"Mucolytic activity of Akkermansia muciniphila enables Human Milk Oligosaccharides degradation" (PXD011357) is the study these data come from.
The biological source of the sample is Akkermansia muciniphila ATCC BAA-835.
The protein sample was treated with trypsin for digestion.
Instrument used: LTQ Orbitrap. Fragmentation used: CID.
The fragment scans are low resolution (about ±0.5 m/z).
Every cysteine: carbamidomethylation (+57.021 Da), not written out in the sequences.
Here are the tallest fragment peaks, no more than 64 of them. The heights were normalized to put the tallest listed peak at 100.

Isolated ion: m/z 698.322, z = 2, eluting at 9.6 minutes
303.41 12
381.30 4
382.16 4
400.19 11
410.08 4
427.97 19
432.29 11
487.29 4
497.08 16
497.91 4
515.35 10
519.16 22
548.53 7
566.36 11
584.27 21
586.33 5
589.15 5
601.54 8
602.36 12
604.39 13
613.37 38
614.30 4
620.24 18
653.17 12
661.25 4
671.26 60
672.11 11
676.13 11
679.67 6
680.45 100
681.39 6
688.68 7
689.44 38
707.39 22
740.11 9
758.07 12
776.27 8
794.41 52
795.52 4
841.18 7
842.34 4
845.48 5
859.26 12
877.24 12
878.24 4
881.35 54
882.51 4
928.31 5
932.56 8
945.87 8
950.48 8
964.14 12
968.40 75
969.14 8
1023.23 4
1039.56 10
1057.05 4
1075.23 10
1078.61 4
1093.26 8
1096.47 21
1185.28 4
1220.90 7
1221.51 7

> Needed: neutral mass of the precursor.
1394.629 Da [(m/z − 1.00728) × 2].

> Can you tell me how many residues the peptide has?
A total of 14 residues.

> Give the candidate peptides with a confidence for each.
GLEGASSSSTSEQR, near certain, 99%

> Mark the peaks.
432.29 y3, 519.16 y4, 620.24 y5, 707.39 y6, 794.41 y7, 881.35 y8, 968.40 y9, 1039.56 y10, 1096.47 y11, 613.37 y12²⁺, 427.97 b5, 515.35 b6, 602.36 b7, 776.27 b9, 877.24 b10, 1093.26 b12, 1221.51 b13, 950.48 y9-H2O, 604.39 y12-H2O²⁺, 410.08 b5-H2O, 497.08 b6-H2O, 584.27 b7-H2O, 671.26 b8-H2O, 859.26 b10-H2O, 400.19 a5, 487.29 a6, 689.44 parent-H2O²⁺, 497.91 b6-H2O 13C, 672.11 b8-H2O 13C, 795.52 y7 13C, 878.24 b10 13C, 882.51 y8 13C

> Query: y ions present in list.
y3, y4, y5, y6, y7, y8, y9, y10, y11 and y12.